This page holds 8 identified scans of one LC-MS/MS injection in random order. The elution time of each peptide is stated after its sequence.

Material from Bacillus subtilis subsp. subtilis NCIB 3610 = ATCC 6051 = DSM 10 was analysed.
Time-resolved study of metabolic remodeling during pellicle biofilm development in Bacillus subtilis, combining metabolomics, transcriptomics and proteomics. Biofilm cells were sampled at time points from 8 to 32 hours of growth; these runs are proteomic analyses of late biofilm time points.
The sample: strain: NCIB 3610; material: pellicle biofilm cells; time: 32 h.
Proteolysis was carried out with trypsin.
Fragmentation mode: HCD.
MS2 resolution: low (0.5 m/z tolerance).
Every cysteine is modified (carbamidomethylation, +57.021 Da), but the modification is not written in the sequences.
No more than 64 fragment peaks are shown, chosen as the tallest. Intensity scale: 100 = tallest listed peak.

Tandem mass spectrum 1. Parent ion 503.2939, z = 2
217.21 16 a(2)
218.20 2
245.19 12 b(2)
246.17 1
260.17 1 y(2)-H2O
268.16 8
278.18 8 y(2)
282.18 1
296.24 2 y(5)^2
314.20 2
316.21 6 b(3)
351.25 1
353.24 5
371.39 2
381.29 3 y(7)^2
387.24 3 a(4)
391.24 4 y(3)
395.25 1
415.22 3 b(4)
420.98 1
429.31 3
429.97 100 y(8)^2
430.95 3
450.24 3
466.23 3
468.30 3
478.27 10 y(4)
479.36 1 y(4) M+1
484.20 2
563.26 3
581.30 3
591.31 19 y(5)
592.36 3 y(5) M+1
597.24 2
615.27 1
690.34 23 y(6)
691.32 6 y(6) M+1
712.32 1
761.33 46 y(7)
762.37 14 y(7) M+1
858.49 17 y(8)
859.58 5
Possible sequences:
1) FPAVLSLMK [0.99]
Retention time: 64.6 min

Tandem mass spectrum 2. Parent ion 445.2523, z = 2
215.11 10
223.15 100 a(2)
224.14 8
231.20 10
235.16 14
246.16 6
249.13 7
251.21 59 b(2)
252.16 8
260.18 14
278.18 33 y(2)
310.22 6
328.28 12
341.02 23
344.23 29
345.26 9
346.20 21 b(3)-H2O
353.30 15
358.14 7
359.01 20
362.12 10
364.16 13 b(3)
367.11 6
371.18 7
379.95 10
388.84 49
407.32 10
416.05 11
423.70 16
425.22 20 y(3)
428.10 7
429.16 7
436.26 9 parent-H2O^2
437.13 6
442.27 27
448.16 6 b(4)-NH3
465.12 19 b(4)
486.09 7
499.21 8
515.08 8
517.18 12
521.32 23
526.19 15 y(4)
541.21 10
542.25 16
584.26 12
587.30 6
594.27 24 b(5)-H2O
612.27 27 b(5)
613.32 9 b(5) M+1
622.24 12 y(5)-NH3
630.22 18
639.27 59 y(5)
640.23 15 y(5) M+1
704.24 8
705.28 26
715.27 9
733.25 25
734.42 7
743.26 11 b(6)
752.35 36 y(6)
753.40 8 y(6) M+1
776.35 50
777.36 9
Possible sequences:
1) HILTFMK [0.99]
Retention time: 33.2 min

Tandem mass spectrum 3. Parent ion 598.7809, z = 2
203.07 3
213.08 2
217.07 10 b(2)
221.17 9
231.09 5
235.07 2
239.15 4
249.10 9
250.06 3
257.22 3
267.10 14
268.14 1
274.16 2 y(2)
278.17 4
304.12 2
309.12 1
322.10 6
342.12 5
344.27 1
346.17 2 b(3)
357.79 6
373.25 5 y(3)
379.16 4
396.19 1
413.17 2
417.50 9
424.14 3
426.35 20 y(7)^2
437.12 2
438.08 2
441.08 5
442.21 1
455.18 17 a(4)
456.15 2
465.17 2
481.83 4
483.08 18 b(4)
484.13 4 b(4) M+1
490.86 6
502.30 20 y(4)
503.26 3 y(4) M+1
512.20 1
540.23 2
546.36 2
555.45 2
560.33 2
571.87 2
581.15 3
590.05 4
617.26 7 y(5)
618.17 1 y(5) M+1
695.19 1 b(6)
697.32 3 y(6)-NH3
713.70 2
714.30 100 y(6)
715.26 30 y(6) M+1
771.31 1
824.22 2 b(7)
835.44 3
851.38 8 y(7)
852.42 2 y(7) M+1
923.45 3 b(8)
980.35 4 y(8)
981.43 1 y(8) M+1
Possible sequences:
1) SEEHPDEVVR [0.99]
Retention time: 23.3 min

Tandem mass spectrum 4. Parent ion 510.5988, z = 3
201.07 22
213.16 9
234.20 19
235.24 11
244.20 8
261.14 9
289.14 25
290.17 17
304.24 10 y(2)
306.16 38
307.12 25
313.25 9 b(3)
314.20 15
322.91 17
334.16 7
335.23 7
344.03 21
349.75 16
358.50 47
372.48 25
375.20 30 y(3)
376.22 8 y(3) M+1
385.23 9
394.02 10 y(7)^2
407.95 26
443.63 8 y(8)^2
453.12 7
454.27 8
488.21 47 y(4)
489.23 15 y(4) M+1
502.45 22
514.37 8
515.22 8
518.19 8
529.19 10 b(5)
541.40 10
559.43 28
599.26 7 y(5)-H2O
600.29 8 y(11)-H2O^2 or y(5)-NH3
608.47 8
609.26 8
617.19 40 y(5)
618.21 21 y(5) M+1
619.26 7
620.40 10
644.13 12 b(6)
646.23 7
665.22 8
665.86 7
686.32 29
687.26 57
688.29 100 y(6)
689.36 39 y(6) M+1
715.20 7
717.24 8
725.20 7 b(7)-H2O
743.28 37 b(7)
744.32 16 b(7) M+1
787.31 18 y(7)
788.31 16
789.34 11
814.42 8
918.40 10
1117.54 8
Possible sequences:
1) PSKTDDVVAEIAER [0.99]
Retention time: 32.9 min

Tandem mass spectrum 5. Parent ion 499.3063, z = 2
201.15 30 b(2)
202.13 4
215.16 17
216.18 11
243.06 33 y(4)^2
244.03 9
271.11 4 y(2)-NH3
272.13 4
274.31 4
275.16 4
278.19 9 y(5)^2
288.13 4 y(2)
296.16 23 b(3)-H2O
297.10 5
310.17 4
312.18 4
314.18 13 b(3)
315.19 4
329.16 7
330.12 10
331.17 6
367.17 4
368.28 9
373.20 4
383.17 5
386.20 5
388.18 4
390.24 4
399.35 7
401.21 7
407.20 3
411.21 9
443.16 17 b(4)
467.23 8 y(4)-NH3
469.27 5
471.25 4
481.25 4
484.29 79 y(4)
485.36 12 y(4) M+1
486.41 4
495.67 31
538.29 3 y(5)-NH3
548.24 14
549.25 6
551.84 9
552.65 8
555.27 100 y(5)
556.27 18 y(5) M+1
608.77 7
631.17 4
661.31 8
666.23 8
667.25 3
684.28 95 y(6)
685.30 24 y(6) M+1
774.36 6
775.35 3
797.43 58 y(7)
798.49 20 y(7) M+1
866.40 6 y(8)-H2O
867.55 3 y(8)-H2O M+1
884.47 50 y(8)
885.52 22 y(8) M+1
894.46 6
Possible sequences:
1) LSLEAPVLR [0.99]
Retention time: 50.5 min

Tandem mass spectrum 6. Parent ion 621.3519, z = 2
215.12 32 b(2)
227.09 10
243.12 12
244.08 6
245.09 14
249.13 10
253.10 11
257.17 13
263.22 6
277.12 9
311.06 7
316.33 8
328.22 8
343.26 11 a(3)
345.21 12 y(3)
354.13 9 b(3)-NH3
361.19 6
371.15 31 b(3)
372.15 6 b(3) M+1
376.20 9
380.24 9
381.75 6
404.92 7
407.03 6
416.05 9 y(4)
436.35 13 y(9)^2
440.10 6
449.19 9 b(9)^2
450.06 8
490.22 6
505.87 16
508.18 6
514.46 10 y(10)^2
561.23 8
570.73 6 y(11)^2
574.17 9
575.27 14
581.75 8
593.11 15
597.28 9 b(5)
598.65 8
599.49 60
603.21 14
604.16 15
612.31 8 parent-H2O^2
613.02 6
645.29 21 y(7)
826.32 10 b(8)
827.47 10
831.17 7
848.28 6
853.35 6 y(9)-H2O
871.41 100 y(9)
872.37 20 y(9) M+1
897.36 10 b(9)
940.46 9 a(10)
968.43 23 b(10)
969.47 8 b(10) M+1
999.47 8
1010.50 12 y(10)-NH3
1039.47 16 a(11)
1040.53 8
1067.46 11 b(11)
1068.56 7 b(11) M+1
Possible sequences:
1) TLRPEGTAAAVR [0.99]
Retention time: 29.5 min

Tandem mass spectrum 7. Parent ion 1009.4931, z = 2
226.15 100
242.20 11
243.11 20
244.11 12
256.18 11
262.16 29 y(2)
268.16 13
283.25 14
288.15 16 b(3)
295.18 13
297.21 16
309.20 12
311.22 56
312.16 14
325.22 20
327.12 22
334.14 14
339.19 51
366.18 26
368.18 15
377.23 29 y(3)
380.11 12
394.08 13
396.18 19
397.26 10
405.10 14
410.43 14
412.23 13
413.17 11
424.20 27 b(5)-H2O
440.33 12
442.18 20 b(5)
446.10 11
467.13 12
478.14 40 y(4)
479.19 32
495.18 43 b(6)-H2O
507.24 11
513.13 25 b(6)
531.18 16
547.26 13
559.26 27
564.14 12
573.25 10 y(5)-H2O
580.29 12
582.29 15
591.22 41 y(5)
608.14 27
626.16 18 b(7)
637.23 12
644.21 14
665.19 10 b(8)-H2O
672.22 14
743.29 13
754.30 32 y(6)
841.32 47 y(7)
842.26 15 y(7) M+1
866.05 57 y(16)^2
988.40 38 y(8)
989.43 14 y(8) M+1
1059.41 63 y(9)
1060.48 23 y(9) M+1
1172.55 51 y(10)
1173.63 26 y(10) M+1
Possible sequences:
1) ADTPGAIGYLAFSYLTDDK [0.99]
Retention time: 67.3 min

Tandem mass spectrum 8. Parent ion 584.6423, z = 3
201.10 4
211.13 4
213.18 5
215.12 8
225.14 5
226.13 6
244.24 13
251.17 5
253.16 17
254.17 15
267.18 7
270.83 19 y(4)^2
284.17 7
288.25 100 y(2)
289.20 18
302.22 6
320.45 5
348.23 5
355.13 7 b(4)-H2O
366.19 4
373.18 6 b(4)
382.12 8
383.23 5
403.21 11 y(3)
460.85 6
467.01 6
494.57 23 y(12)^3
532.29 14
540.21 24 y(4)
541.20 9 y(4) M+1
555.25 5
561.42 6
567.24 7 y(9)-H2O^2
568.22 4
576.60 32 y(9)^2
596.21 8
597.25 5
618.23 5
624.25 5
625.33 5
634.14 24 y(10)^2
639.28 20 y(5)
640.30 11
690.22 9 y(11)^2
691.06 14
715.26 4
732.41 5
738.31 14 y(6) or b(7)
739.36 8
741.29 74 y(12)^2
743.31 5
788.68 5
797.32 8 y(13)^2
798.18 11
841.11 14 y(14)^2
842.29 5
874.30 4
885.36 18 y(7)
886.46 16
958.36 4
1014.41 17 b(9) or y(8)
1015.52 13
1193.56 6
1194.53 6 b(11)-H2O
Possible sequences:
1) ASITLDHEFVVHDIR [0.99]
Retention time: 42.8 min